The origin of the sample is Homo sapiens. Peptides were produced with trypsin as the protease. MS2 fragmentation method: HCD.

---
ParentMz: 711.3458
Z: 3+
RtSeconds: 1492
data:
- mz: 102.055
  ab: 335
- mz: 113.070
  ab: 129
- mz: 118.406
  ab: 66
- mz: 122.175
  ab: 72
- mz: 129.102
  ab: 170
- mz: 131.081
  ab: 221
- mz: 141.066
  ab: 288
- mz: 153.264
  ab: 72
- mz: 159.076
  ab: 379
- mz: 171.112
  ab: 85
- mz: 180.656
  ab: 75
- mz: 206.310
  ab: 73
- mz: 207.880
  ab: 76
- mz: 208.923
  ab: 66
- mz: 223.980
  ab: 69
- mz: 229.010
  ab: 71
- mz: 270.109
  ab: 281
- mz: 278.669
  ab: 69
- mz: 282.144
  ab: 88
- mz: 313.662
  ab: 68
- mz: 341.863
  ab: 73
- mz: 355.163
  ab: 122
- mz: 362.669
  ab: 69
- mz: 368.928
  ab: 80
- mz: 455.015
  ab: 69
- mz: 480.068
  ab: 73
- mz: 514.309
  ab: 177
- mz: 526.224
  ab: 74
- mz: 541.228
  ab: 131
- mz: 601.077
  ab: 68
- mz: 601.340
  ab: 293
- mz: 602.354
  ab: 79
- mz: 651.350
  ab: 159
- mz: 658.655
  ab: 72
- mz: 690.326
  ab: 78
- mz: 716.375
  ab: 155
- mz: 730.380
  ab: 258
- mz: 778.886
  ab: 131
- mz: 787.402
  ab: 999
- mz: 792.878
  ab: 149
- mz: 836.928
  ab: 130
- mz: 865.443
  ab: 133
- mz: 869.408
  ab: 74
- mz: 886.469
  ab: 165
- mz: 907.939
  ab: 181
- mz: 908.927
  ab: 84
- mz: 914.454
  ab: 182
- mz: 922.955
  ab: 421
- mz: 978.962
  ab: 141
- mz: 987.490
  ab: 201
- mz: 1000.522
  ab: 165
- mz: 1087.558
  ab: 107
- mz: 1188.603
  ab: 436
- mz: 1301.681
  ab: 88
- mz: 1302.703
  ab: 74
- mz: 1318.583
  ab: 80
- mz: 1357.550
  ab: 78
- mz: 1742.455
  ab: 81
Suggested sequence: GTEN[+0.9840]GVNGTLTSNVADSPRNK
How sure: high, 98%
Competing matches: nothing close
PTMs: deamidation on N4
Calculated monoisotopic mass: 2131.0142 Da
Share of listed intensity explained: 71%
Bonds covered: 15 of 20
Protein match: Translocating chain-associated membrane protein 1 (TRAM1, Q15629)
Position in protein: 349-369
Protein's organism: Homo sapiens
Precursor neutral mass: 2131.016 Da
Assigned peaks:
102.06,imm(E)
129.10,y1-H2O
131.08,y2^2
141.07,b2-H2O
159.08,b2
171.11,int VA
270.11,b3-H2O
514.31,y4
541.23,b6-H2O
601.34,y5
651.35,y12^2
658.66,y19^3
716.38,y6
730.38,y14^2
778.89,y15-NH3^2
787.40,y7
836.93,y16^2
865.44,y17^2
886.47,y8
914.45,y18-NH3^2
922.96,y18^2
978.96,y19-NH3^2
987.49,y19^2
1000.52,y9
1087.56,y10
1188.60,y11
1301.68,y12